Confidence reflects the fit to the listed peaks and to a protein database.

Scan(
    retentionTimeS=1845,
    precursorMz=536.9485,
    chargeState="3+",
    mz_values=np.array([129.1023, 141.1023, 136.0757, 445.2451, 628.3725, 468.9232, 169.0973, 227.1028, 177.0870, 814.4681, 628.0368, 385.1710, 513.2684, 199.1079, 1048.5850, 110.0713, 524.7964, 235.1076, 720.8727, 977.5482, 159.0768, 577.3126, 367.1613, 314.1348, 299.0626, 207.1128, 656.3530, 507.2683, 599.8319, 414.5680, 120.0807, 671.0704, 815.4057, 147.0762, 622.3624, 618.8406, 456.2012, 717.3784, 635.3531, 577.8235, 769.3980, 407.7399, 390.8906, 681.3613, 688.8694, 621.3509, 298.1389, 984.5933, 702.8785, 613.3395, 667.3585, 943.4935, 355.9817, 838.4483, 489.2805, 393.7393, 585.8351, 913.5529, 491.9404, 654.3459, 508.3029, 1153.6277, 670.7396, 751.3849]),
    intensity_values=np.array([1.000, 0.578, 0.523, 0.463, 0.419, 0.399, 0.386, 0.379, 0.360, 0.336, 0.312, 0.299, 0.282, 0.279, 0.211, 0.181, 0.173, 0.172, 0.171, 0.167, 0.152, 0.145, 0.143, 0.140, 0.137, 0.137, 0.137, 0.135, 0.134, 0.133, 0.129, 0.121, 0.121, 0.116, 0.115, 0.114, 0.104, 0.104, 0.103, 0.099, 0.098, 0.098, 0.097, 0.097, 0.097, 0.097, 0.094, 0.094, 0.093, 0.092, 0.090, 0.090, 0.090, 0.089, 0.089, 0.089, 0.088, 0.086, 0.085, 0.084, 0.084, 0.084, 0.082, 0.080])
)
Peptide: APESAPLKSKM(+15.99)IYAS (prob. 0.99)
Modifications: oxidation on M11 | Theoretical neutral mass: 1607.8229 Da | Measured neutral mass: 1607.824 Da | Order not fixed by the main ion series: P6-L7, S9-I12, A14-S15
Fragment ions: 177.0870: y2 +AS, 815.4057: y7, 943.4935: y8 +K, 1153.6277: y10 +PL, 577.3126: y10++, 656.3530: y12++ +SA, 720.8727: y13++ +E, 769.3980: y14++ +P, 513.2684: y14+++, 169.0973: b2 +AP, 298.1389: b3 +E, 385.1710: b4 +S, 635.3531: b12++, 159.0768: y2-H2O, 688.8694: y13-CH4SO++, 367.1613: b4-H2O, 141.1023: a2, 314.1348: int(PES), 136.0757: Y immonium

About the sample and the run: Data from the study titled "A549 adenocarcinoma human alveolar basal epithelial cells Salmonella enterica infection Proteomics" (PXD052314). Organisms in this study: Escherichia coli and Homo sapiens. Sample details: strain: A549; material: cells. The spectra come from peptides that were not subjected to protease digestion. MS2 spectra: HCD, acquired on Orbitrap Exploris 480.